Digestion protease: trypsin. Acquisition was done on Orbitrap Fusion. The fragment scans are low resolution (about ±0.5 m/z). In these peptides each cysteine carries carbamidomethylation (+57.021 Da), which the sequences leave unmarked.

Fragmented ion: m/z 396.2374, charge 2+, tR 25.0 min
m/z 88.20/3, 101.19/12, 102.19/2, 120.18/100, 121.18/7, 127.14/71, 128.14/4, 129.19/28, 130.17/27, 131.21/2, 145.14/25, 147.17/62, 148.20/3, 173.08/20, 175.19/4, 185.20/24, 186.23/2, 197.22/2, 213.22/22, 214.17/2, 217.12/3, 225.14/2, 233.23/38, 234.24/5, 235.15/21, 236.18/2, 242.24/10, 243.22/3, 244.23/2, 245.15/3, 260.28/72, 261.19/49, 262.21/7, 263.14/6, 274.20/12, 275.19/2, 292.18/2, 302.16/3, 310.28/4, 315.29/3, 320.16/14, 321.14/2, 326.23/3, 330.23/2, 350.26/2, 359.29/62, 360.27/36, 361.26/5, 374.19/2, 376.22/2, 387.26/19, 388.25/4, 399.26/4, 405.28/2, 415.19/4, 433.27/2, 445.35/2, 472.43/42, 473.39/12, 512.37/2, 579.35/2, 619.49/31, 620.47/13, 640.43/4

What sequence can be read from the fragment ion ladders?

Converting the precursor at m/z 396.2374 (2+) to neutral mass gives 790.460 Da.

From a start of water plus a proton (19.018), the y ions read from the C-terminal end:
y1 147.17: +128.15 = K/Q
y2 260.28: +113.11 = L/I
y3 359.29: +99.01 = V
y4 472.43: +113.14 = L/I
y5 619.49: +147.06 = F
Beyond the last y ion, up to the whole peptide (MH+): 171.98 = possibly A + T, or D + G (order not shown)

Here is the b series, read from the N-terminus and starting from a proton (1.007):
b2 173.08: +172.07 = possibly A + T, or D + G (order not shown)
b3 320.16: +147.08 = F
b4 433.27: +113.11 = L/I
What is left from the last b ion to MH+ less water: 340.19 = a stretch of undetermined residues

What the steps support is [172.07 Da]FLVL(K/Q); they leave the rest open. Any L could be I.

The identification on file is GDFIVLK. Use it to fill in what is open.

- GD: calculated 172.048, observed 172.07
Peptide mass: 790.459 Da (calculated).

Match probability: 0.99
Marked peaks: imm F 120.18, y1-18 129.19, a2 145.14, y1 147.17, b2 173.08, y2-18 242.24, y2 260.28, a3 292.18, b3-18 302.16, y5(2+) 310.28, b3 320.16, y3 359.29, p-18(2+) 387.26, a4 405.28, b4-18 415.19, b4 433.27, y4 472.43, y4 M+1 473.39, y5 619.49, y5 M+1 620.47